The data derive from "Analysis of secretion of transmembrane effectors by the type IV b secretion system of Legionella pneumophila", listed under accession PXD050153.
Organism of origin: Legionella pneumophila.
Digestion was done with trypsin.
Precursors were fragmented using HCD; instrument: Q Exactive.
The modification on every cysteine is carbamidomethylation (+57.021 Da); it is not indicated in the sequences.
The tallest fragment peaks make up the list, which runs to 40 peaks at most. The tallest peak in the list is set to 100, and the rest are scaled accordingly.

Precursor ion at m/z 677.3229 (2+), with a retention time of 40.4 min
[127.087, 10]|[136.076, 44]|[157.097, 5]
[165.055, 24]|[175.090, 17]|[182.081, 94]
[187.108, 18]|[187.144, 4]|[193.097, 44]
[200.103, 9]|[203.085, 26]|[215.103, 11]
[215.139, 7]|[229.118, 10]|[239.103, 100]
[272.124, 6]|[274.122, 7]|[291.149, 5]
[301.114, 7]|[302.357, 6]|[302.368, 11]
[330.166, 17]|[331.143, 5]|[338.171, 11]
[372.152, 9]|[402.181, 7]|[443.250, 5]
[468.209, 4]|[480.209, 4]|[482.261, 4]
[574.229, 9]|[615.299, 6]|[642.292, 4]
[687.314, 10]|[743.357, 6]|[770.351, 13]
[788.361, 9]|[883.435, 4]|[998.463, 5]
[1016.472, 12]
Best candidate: (+42.01)-MVELNQVCYR
Probability correct: 60%
Other candidates: none in contention
Identified fragments:
Imm-Y 136.076
b8 1016.472
b8-H2O 998.463